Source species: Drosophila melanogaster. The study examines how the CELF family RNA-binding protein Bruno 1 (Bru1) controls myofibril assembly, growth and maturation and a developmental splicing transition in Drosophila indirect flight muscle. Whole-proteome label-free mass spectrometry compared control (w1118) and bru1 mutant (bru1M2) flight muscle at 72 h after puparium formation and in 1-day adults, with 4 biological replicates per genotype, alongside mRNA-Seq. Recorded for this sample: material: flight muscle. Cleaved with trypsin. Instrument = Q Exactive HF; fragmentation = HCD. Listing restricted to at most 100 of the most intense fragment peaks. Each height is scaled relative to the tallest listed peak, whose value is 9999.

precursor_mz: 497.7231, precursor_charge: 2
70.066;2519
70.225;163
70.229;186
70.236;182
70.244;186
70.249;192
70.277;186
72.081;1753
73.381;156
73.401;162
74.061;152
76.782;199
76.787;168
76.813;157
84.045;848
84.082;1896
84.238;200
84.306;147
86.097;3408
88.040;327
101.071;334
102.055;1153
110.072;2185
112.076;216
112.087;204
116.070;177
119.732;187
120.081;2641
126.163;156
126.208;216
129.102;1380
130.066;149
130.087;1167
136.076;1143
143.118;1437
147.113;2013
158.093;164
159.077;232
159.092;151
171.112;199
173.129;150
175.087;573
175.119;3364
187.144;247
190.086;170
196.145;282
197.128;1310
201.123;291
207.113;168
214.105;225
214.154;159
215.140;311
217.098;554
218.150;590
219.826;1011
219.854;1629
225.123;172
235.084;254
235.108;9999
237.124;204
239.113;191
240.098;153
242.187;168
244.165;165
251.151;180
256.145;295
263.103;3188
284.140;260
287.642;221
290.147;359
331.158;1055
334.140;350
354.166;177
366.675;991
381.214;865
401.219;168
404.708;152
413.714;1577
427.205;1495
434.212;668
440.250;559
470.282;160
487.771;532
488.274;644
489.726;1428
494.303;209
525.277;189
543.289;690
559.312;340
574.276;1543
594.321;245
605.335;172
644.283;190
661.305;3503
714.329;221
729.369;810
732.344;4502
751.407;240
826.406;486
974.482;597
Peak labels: 235.108 (a2) | 732.344 (y6) | 661.305 (y5) | 175.119 (y1) | 263.103 (b2) | 120.081 (F immonium) | 110.072 (H immonium) | 574.276 (y4) | 427.205 (y3) | 331.158 (y5(2+)) | 366.675 (y6(2+)) | 290.147 (y2) | 334.140 (b3) | 88.040 (a1) | 159.077 (int(AS)) | 287.642 (y4(2+)) | 714.329 (y6-H2O) | 112.087 (R-NH3 immonium) | 644.283 (y5-NH3) | 158.093 (y1-NH3)
Candidate: DFASFHDR
Match probability: 99%
Theoretical neutral mass: 993.4304 Da
Intensity explained: 46%
Bonds covered: 6 of 7
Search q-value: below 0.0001
Observed mass: 993.432 Da
Residues whose order the peaks leave open: D1-F2